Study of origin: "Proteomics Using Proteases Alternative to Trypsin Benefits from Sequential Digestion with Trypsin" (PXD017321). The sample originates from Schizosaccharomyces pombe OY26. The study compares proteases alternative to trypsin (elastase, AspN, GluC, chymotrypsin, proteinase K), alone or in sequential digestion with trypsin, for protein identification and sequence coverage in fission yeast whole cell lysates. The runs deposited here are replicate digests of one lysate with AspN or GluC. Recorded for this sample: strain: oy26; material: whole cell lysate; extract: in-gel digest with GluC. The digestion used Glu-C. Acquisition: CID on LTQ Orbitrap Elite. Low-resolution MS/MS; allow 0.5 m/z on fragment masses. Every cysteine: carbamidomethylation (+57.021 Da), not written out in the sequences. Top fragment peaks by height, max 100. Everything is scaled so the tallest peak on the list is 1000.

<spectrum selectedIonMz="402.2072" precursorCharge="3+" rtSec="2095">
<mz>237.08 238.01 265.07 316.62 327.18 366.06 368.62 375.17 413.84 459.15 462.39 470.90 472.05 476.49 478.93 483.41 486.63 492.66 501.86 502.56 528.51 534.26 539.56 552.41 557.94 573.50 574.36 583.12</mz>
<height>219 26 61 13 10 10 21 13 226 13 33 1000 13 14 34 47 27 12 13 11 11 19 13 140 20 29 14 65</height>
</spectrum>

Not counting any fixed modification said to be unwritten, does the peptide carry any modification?
No reportable modification.

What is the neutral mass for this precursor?
The value is 1203.600 Da, the product of (m/z − 1.00728) and 3.

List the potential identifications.
TYNPRPTRAE, almost certain

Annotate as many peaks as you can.
mz,ion
237.08,a2
413.84,y7^2
470.90,y8^2
552.41,y9^2
573.50,y5
574.36,y5 13C

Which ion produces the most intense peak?
The peak at m/z 470.90 is y8^2: the last 8 residues (NPRPTRAE), charge 2+.

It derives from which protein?
Pyruvate kinase (pyk1, Q10208), residues 312 to 321.